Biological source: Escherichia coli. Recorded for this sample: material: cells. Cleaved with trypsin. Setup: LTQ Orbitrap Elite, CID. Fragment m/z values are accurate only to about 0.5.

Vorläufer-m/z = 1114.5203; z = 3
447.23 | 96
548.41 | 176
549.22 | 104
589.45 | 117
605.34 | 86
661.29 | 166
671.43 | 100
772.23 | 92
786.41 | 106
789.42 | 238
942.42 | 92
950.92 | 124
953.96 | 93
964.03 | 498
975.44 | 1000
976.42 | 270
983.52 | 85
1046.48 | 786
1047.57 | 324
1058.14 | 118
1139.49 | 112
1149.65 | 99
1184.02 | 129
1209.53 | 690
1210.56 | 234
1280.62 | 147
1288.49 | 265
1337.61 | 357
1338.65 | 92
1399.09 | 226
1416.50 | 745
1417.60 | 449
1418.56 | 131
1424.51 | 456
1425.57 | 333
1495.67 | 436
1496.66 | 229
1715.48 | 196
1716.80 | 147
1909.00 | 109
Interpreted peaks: 447.23 is y4, 548.41 is y5, 605.34 is y10++, 661.29 is y6, 786.41 is b6, 789.42 is y7, 950.92 is b17-NH3++ or b17-H2O++, 975.44 is y8, 976.42 is y8 isotope, 1046.48 is y9, 1047.57 is y9 isotope, 1058.14 is b20-H2O++, 1139.49 is b21-H2O++, 1184.02 is b22++, 1209.53 is y10, 1210.56 is y10 isotope, 1280.62 is y11, 1288.49 is b11, 1337.61 is y12, 1338.65 is y12 isotope, 1416.50 is b12, 1417.60 is b12 isotope, 1424.51 is y13, 1425.57 is y13 isotope, 1495.67 is y14, 1496.66 is y14 isotope
Call: YDKYTDNASETQPLGYASGAYAWQLTDNAK
Match probability: 0.99
Other contenders: none
Mods: none | Elemental formula: C148H213N37O52 | Theoretical neutral mass: 3340.5160 Da | Precursor error: +6.9 ppm | Bonds covered: 14 of 29 | Stretches of unproven order: Y1-D6, N7-T11, P13-Y16, D27-K30